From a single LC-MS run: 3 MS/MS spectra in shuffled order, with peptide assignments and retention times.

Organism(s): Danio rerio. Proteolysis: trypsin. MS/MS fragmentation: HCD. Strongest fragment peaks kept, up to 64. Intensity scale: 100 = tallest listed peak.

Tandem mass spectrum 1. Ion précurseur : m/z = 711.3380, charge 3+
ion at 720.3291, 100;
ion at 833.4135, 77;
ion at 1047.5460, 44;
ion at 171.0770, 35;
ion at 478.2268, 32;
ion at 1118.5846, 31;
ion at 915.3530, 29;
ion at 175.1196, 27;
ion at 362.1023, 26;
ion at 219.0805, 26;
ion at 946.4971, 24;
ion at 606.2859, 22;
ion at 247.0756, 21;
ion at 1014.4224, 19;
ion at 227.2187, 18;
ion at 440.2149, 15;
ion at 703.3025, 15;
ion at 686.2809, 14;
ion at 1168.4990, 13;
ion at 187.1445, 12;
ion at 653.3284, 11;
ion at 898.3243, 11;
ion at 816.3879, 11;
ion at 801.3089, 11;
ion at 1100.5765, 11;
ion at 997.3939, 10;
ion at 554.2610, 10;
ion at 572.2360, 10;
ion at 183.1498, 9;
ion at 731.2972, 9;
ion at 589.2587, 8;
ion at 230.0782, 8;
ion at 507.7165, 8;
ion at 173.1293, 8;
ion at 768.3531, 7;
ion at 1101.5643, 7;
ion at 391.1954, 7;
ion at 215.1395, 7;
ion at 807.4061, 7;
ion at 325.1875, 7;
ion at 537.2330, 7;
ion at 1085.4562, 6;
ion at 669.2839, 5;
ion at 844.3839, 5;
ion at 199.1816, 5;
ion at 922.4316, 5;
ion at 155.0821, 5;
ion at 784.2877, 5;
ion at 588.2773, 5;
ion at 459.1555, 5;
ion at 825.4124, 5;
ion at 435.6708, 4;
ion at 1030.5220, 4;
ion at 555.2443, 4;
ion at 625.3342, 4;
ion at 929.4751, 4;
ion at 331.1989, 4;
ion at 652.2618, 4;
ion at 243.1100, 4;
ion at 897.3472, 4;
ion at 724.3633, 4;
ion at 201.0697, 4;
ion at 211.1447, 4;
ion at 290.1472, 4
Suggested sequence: N(deam)MDPLNDNVATLLNQSTDR (firm, 98%)
Assignments: y1+ (175.1196), internal-PL-CO (183.1498), internal-TL-CO (187.1445), internal-PL (211.1447), internal-TL (215.1395), a2+ (219.0805), internal-ND (230.0782), internal-NQ (243.1100), b2+ (247.0756), y2+ (290.1472), internal-PLN (325.1875), b3+ (362.1023), y3+ (391.1954), internal-DPLN (440.2149), b4+ (459.1555), y4+ (478.2268), internal-PLNDN (554.2610), b5+ (572.2360), y5-H2O+ (588.2773), y5-NH3+ (589.2587), y5+ (606.2859), internal-PLNDNV (653.3284), b6+ (686.2809), y6-NH3+ (703.3025), y6+ (720.3291), b7-NH3+ (784.2877), b7+ (801.3089), y7-NH3+ (816.3879), y7+ (833.4135), b8-H2O+ (897.3472), b8-NH3+ (898.3243), b8+ (915.3530), y8-NH3+ (929.4751), y8+ (946.4971), b9-NH3+ (997.3939), b9+ (1014.4224), y9-NH3+ (1030.5220), y9+ (1047.5460), b10+ (1085.4562), y10-H2O+ (1100.5765), y10-NH3+ (1101.5643), y10+ (1118.5846), b11-H2O+ (1168.4990)
Recorded at 116.7 min

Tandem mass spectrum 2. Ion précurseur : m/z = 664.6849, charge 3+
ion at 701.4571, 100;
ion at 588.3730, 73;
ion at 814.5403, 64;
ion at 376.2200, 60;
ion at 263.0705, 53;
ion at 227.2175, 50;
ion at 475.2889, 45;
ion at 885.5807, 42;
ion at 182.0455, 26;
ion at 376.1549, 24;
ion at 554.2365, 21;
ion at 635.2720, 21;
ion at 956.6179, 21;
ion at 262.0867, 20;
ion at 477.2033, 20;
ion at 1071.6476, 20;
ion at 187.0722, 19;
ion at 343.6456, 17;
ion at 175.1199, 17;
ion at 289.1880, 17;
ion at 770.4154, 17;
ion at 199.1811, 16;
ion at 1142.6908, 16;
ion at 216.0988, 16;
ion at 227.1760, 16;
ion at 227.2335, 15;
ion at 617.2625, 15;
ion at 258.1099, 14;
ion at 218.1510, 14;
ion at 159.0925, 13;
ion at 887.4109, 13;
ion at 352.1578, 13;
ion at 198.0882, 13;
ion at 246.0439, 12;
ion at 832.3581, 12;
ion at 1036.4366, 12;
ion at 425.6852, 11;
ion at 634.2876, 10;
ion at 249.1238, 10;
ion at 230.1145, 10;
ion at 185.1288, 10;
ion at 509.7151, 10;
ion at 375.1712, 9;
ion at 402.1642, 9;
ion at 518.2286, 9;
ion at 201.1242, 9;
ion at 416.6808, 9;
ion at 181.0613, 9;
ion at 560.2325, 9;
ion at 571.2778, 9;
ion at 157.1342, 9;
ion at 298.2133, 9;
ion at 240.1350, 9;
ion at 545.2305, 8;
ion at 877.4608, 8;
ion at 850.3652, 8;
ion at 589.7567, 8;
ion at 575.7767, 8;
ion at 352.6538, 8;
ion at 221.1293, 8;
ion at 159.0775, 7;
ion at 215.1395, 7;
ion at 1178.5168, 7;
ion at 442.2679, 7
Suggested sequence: N(deam)M(ox)ITGTSQADAALLIVSAAK (firm, 99%)
Assignments: internal-AL-CO (157.1342), internal-TG (159.0775), internal-AL (185.1288), internal-AD (187.0722), internal-SQ-H2O (198.0882), internal-LL-CO (199.1811), y2-NH3+ (201.1242), internal-IT (215.1395), internal-SQ (216.0988), y2+ (218.1510), internal-LL (227.1760), internal-SAA (230.1145), b2-NH3+ (246.0439), internal-ADA (258.1099), b2+ (263.0705), y3+ (289.1880), internal-ALL (298.2133), b3+ (376.1549), y4+ (376.2200), internal-SQAD (402.1642), y5+ (475.2889), b4+ (477.2033), b6-CH4SO+ (571.2778), y6+ (588.3730), b6-H2O+ (617.2625), b6+ (635.2720), y7+ (701.4571), y8+ (814.5403), b8-H2O+ (832.3581), b8+ (850.3652), y9+ (885.5807), y10+ (956.6179), b10+ (1036.4366), y11+ (1071.6476), y12+ (1142.6908)
Recorded at 104.5 min

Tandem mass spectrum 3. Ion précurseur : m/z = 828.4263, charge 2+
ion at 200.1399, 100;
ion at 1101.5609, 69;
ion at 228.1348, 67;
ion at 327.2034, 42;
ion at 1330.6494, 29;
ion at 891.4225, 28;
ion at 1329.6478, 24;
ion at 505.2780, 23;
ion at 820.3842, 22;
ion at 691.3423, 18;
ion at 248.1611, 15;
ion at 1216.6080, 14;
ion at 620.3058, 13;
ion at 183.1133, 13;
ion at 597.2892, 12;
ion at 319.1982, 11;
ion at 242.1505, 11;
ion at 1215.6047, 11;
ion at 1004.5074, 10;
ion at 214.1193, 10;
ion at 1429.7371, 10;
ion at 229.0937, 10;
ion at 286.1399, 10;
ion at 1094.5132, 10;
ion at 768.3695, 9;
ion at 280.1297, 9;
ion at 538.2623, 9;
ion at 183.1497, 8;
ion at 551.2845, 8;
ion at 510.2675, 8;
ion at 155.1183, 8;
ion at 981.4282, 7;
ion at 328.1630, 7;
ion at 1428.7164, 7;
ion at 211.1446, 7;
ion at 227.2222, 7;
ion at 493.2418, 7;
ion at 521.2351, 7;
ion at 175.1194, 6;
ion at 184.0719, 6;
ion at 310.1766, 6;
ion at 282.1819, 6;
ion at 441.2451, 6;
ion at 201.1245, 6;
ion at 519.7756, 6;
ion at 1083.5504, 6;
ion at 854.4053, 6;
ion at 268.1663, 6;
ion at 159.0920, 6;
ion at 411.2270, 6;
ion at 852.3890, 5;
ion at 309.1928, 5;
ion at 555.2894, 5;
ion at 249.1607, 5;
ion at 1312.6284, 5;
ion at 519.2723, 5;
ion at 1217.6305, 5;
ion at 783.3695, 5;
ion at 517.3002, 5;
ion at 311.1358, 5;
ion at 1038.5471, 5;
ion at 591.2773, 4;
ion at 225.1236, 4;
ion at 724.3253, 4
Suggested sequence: NLVNNPLAQ(deam)ADWATK (firm, 99%)
Assignments: Imm-W (159.0920), internal-PL-CO (183.1497), a2+ (200.1399), internal-PL (211.1446), internal-VN (214.1193), b2+ (228.1348), internal-NN (229.0937), y2+ (248.1611), internal-PLA (282.1819), b3-H2O+ (309.1928), b3-NH3+ (310.1766), y3+ (319.1982), b3+ (327.2034), internal-VNN (328.1630), internal-PLAQ(deam) (411.2270), b4+ (441.2451), y4+ (505.2780), b5-NH3+ (538.2623), y10++ (551.2845), b5+ (555.2894), internal-PLAQ(deam)AD (597.2892), y5+ (620.3058), y6+ (691.3423), y7+ (820.3842), y8+ (891.4225), y9+ (1004.5074), y10-H2O+ (1083.5504), y10+ (1101.5609), y11+ (1215.6047), y11+ isotope (1216.6080), y12-NH3+ (1312.6284), y12+ (1329.6478), y12+ isotope (1330.6494), y13+ (1428.7164)
Recorded at 88.2 min